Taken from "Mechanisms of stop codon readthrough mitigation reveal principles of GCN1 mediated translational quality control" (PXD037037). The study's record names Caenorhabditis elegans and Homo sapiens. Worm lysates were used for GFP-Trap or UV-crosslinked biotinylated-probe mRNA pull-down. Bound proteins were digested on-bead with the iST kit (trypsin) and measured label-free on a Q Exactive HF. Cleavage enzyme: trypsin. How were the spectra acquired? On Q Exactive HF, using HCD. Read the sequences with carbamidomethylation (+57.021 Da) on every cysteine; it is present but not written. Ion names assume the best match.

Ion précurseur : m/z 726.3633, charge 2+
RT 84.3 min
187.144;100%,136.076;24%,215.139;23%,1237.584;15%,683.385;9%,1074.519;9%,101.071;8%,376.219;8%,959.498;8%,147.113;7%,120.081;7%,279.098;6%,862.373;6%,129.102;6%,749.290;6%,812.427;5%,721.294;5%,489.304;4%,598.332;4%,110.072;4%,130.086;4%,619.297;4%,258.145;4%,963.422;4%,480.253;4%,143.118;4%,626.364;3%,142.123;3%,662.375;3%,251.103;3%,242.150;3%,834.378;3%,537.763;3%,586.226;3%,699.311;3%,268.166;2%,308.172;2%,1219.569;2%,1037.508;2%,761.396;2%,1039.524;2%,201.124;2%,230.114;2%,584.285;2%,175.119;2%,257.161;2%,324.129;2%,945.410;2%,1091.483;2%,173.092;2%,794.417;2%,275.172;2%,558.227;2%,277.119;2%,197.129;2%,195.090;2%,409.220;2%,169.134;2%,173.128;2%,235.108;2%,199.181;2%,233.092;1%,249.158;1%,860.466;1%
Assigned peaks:
  147.11 y(1)
  275.17 y(2)
  376.22 y(3)
  489.30 y(4)
  626.36 y(5)
  683.39 y(6)
  812.43 y(7)
  959.50 y(8)
  480.25 y(8)++
  1074.52 y(9)
  537.76 y(9)++
  1237.58 y(10)
  619.30 y(10)++
  215.14 b(2)
  963.42 b(8)
  129.10 y(1)-H2O
  130.09 y(1)-NH3
  257.16 y(2)-H2O
  258.15 y(2)-NH3
  794.42 y(7)-H2O
  1219.57 y(10)-H2O
  197.13 b(2)-H2O
  945.41 b(8)-H2O
  187.14 a(2)
  195.09 int(GH)
  230.11 int(TQ)
  251.10 int(YD-CO)
  277.12 int(FE)
  279.10 int(YD)
  308.17 int(GHL)
  324.13 int(EGH)
  409.22 int(GHLT)
  101.07 Q immonium
  110.07 H immonium
  120.08 F immonium
  136.08 Y immonium
What it could be: {"TIYDFEGHLTQK": "99%"}
Elemental formula: C66H98N16O21
Intensity explained: 80%
Backbone bonds with an ion: 10 of 11
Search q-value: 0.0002
Measured neutral mass: 1450.712 Da
Order not fixed by the main ion series: T1-I2